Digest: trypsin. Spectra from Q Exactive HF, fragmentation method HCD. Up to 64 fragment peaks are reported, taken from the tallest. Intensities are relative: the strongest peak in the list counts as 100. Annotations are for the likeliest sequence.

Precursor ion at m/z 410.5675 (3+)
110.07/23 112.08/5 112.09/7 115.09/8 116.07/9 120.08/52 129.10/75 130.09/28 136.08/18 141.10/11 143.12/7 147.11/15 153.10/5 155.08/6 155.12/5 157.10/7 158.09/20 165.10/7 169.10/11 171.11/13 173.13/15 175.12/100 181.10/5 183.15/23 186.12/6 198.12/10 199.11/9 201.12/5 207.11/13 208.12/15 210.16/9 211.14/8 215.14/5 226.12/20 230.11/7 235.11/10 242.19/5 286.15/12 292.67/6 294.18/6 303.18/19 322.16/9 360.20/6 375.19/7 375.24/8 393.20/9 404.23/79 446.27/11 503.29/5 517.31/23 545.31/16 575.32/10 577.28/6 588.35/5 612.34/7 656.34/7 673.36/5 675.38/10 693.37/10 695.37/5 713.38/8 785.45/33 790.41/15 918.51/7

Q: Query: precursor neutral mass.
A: Applying (m/z − 1.00728) × 3 yields 1228.681 Da.

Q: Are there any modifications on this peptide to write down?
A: The answer is no.

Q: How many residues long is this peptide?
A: 11 residues long.

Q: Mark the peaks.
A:
175.12: y1
303.18: y2
404.23: y3
517.31: y4
588.35: y5
675.38: y6
790.41: y7
918.51: y8
199.11: b2
713.38: b7
158.09: y1-NH3
286.15: y2-NH3
181.10: b2-H2O
294.18: b3-H2O
695.37: b7-H2O
171.11: a2
612.34: internal-PLKDSA
112.09: imm R-NH3

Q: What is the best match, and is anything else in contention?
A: TPLKDSAITQR - 99%

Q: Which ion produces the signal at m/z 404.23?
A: The m/z 404.23 peak is y3, meaning the last 3 residues (TQR), charge 1+.

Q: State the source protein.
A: tRNA N6-adenosine threonylcarbamoyltransferase (Osgep, Q8BWU5), residues 313 to 323.

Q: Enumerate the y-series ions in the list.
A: y1, y2, y3, y4, y5, y6, y7 and y8.

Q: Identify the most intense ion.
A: The ion y1 accounts for m/z 175.12: the last residue (R), charge 1+.